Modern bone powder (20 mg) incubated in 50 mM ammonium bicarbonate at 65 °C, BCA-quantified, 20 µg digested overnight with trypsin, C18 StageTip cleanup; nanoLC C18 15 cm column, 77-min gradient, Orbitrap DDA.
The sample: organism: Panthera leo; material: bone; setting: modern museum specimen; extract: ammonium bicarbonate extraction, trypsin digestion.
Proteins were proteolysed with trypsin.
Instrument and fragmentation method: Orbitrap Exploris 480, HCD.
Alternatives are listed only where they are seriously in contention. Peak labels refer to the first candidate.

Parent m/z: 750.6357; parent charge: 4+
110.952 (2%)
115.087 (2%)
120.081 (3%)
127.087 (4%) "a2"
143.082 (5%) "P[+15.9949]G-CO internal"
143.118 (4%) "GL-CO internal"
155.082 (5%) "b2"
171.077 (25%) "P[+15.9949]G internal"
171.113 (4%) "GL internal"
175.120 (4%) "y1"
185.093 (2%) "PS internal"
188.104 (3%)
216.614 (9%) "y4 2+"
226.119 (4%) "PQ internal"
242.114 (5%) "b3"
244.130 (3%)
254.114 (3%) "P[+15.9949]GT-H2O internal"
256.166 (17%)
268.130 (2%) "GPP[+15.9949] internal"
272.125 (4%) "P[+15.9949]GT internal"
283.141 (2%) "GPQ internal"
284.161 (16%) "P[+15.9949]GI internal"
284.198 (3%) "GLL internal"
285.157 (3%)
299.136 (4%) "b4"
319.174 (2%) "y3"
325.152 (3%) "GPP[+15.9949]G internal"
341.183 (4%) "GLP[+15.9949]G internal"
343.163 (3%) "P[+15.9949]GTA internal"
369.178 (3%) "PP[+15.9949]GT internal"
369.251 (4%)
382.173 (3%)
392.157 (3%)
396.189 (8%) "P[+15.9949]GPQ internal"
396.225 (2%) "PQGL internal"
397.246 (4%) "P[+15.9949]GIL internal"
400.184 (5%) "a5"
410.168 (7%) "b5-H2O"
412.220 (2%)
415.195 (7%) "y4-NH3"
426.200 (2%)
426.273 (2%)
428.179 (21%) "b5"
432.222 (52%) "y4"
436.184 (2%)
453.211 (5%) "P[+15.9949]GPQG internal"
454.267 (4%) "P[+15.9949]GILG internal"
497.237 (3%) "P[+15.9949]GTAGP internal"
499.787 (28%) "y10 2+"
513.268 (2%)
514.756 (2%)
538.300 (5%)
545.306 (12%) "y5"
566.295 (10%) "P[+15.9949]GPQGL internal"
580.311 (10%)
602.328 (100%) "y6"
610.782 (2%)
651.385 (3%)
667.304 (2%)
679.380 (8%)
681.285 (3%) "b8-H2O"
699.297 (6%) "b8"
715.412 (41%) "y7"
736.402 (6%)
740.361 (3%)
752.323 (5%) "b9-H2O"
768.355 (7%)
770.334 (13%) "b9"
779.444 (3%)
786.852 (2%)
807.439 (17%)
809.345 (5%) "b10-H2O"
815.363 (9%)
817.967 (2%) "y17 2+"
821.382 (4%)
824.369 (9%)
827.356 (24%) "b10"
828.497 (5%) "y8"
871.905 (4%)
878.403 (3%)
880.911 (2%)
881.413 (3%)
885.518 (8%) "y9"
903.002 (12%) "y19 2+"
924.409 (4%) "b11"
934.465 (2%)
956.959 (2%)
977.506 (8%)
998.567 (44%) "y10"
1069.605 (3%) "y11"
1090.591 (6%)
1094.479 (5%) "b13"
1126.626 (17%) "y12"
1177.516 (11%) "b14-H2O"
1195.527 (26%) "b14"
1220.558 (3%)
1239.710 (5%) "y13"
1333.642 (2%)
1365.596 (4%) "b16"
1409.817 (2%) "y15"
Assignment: GPSGEP[+15.9949]GTAGPP[+15.9949]GTP[+15.9949]GPQGLLGAP[+15.9949]GILGLP[+15.9949]GSR - 70%